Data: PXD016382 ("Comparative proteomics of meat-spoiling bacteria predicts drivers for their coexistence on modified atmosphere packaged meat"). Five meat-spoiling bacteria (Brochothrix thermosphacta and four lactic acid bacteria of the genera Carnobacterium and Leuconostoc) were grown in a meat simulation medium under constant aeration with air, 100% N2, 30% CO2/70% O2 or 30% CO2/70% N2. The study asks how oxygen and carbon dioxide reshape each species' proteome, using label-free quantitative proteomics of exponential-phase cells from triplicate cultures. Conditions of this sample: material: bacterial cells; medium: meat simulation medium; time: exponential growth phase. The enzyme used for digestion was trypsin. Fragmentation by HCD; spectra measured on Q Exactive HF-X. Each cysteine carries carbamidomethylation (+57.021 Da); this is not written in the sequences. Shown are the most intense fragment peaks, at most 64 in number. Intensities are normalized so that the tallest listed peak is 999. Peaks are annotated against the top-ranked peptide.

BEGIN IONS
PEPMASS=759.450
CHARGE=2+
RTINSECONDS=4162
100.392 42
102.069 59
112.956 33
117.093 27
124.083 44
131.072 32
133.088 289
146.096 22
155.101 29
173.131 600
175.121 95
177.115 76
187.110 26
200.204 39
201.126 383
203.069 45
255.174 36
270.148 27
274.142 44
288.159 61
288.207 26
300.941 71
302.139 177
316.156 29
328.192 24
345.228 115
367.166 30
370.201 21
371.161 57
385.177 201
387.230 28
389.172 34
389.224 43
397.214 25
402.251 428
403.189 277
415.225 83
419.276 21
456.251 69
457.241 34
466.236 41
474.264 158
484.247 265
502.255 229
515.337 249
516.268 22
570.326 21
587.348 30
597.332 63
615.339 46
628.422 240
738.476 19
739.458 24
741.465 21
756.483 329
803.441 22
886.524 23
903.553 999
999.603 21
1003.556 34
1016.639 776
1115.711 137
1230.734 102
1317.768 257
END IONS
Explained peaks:
175.121,y1 +R
288.207,y2 +L
345.228,y3 +G
402.251,y4 +G
515.337,y5 +I
628.422,y6 +L
756.483,y7 +Q
903.553,y8 +F
1016.639,y9 +I
1115.711,y10 +V
1230.734,y11 +D
1317.768,y12 +S
201.126,b2 +SL
288.159,b3 +S
403.189,b4 +D
502.255,b5 +V
615.339,b6 +I
1003.556,b9 +FQL
739.458,y7-17
886.524,y8-17
999.603,y9-17
270.148,b3-18
385.177,b4-18
484.247,b5-18
597.332,b6-18
173.131,a2
474.264,a5
587.348,a6
203.069,internal SD
302.139,internal SDV
316.156,internal LSD
328.192,internal DVI
389.224,internal IFQ
415.225,internal LSDV
Candidates:
- SLSDVIFQLIGGLR 0.99
Chemical formula: C69H116N18O20
Calculated mass: 1516.8613 Da
Bonds covered: 12 of 13
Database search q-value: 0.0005
Order not fixed by the main ion series: S1-L2